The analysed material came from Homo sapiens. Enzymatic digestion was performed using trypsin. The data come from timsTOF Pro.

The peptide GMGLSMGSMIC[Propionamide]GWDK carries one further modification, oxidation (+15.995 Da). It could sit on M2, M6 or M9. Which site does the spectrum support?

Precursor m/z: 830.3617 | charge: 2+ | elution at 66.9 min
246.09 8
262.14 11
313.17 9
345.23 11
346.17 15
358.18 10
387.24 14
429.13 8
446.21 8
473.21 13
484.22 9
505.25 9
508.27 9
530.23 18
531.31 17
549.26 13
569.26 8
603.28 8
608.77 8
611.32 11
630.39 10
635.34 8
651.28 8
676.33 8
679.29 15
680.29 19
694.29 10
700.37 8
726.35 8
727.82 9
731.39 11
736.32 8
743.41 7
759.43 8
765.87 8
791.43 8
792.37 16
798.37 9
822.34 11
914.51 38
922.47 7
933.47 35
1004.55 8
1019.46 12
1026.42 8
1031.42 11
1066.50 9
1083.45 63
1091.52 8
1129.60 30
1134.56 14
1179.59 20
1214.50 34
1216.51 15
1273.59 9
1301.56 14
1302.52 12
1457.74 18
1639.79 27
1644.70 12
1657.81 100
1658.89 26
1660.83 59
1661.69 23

y8 at 1026.42 and y9 at 1083.45: consistent with M9, not with M6. On the basis of y9 at 1083.45, y10 at 1214.50 and y11 at 1301.56, the site that fits is M9, not M2. M9 is the site: GMGLSMGSM[Oxidation]IC[Propionamide]GWDK.

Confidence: 0.99
Labelled peaks:
1083.45 y9
1214.50 y10
792.37 y6
679.29 y5
1301.56 y11
1019.46 y9-CH4SO
262.14 y2
505.25 y4
246.09 b3
736.32 y13 2+
446.21 b5
651.28 y11 2+
1026.42 y8